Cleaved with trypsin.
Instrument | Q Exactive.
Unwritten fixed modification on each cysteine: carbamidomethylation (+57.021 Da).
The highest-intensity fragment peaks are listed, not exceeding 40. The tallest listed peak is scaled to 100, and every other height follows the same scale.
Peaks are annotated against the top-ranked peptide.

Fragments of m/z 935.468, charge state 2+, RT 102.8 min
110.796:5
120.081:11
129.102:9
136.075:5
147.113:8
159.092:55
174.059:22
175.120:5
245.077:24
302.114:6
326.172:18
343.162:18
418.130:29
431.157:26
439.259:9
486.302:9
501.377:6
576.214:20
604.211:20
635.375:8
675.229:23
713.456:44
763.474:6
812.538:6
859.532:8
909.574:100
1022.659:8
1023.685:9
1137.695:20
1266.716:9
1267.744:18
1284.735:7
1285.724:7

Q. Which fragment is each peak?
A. 129.10: y1-H2O, 147.11: y1, 159.09: imm. W, 174.06: b1, 245.08: internal-ED, 302.11: internal-DW, 326.17: internal-DIP, 418.13: b3, 431.16: internal-EDW, 439.26: internal-PDLL, 501.38: y4, 576.21: a4, 604.21: b4, 635.38: internal-PVPDLL, 713.46: y6, 812.54: y7, 909.57: y8, 1022.66: y9, 1137.70: y10, 1266.72: y11

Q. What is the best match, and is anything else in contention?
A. (ac)-MEDWEDIPVPDLLKK
Assignment confidence: 99%

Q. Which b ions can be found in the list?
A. b1, b3 and b4.